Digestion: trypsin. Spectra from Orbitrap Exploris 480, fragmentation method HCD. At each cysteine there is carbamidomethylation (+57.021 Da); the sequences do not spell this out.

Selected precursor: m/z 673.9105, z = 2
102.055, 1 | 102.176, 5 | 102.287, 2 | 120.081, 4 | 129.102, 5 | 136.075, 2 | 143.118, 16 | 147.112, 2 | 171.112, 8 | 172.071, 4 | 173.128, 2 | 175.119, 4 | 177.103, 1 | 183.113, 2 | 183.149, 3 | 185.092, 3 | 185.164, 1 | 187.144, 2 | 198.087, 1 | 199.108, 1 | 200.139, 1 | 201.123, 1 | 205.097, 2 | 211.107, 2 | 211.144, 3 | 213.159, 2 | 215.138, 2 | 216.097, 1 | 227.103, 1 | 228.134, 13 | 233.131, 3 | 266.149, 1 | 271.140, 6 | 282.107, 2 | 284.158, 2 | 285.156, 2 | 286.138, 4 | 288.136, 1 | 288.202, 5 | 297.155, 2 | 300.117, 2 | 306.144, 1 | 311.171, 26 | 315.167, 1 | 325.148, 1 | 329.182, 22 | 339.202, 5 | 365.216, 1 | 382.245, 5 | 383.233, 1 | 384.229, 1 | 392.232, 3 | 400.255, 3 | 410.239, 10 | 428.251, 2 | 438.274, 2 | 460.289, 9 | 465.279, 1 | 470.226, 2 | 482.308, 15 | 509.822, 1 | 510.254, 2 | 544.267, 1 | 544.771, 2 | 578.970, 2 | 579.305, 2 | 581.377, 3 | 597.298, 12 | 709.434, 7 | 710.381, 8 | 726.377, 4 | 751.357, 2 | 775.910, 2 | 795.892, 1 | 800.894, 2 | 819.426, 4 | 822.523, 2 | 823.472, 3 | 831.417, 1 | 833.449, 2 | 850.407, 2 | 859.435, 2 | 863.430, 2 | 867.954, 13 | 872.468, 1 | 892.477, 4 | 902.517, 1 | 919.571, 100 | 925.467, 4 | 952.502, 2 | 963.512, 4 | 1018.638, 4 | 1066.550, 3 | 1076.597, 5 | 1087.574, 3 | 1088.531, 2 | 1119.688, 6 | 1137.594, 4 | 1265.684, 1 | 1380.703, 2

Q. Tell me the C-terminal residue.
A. Arginine (R).

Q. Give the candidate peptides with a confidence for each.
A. LNTVPIQVPPLR
Probability correct: 99%

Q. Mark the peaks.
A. y1+ at 175.119; y2+ at 288.202; y4+ at 482.308; y5+ at 581.377; y6+ at 709.434; y7+ at 822.523; y8+ at 919.571; y8++ at 460.289; y9+ at 1018.638; y9++ at 509.822; y10+ at 1119.688; b2+ at 228.134; b3+ at 329.182; b4+ at 428.251; y4-NH3+ at 465.279; b2-NH3+ at 211.107; b3-H2O+ at 311.171; b4-H2O+ at 410.239; a2+ at 200.139; a4+ at 400.255; internal TV-CO at 173.128; internal TV-H2O at 183.113; internal PI-CO at 183.149; internal NT-H2O at 198.087; internal TV at 201.123; internal PI at 211.144; internal NT at 216.097; internal NTV-H2O at 297.155; internal NTV at 315.167; internal PIQ at 339.202
Another precursor seems to contribute: AVDPSVADKANELISTYAR (3+, m/z 674.01): b2+ at 171.112; b3+ at 286.138; b5+ at 470.226; y5+ at 597.298; y6+ at 710.381; y8+ at 952.502; y9+ at 1066.550; y10+ at 1137.594; y11+ at 1265.684; y12+ at 1380.703